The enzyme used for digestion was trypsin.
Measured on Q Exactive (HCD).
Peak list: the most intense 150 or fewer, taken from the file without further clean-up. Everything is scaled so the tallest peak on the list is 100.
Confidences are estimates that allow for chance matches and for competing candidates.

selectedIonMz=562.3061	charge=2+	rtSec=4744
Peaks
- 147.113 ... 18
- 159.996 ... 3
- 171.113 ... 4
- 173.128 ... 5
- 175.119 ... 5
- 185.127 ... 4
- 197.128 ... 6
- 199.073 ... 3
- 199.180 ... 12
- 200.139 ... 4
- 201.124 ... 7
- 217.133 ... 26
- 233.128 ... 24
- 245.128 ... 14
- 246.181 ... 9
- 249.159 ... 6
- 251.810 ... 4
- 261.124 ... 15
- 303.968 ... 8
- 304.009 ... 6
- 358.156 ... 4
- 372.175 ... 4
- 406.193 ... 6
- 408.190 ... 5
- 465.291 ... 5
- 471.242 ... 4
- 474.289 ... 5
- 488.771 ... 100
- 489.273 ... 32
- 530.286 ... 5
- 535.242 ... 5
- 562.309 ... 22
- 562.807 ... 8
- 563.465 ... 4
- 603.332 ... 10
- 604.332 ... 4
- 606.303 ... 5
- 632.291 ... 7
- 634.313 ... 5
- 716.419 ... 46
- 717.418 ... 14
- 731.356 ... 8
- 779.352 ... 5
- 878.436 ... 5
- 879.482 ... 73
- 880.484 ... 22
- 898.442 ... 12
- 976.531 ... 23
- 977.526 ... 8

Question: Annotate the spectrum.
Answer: [(147.113, "y1 +K"), (246.181, "y2 +V"), (474.289, "y4 +EV"), (603.332, "y5 +E"), (716.419, "y6 +L"), (879.482, "y7 +Y"), (976.531, "y8 +P"), (488.771, "y8++"), (245.128, "b2 +FP"), (408.190, "b3 +Y"), (779.352, "b6 +LEE"), (878.436, "b7 +V"), (217.133, "a2"), (562.309, "parent++"), (233.128, "internal PY-CO"), (261.124, "internal PY"), (372.175, "internal LEE"), (471.242, "internal LEEV"), (535.242, "internal YLEE"), (632.291, "internal PYLEE"), (731.356, "internal PYLEEV"), (489.273, "y8++ isotope"), (562.807, "parent++ isotope"), (604.332, "y5 isotope"), (717.418, "y6 isotope"), (880.484, "y7 isotope")]

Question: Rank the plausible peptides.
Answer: FPYLEEVVK
Match confidence: very high

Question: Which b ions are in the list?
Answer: b2, b3, b6 and b7.

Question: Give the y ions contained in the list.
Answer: y1, y2, y4, y5, y6, y7 and y8.